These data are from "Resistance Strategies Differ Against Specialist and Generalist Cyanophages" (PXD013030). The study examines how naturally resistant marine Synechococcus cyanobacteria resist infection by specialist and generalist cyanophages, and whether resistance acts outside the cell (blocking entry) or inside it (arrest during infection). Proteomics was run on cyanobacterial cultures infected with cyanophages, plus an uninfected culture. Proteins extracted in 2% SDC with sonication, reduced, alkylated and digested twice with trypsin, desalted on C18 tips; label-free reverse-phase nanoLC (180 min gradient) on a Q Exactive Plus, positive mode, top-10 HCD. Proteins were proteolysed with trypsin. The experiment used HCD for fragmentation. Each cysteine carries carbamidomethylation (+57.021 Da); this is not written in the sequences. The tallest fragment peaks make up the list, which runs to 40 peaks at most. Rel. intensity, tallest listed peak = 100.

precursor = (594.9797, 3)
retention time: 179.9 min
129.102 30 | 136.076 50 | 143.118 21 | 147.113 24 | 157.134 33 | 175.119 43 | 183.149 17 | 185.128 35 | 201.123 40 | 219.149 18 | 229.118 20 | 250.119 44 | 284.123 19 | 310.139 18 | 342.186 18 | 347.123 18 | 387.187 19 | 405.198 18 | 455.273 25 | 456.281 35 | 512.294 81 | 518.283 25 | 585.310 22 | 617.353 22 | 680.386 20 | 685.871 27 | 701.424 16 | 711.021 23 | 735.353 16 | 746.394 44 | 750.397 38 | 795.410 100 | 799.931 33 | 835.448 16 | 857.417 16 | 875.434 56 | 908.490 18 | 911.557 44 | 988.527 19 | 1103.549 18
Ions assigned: y1 +K 147.113 | y3 +EE 405.198 | y4 +L 518.283 | y5 +V 617.353 | y6 +E 746.394 | y7 +E 875.434 | y8 +L 988.527 | y9 +D 1103.549 | b3 +RGQ 342.186 | b4 +L 455.273 | b5 +G 512.294 | b7 +PA 680.386 | b8 +D 795.410 | b9 +L 908.490 | y1-H2O 129.102 | y3-H2O 387.187 | y7-H2O 857.417 | DL-CO internal 201.123 | DL internal 229.118 | PAD internal 284.123
Potential peptides:
1. RGQLGPADLEEVLEEK (0.99)
Chemical formula: C76H127N21O28
Calculated mass: 1781.9159 Da
Bonds covered: 11 of 15
Observed mass: 1781.917 Da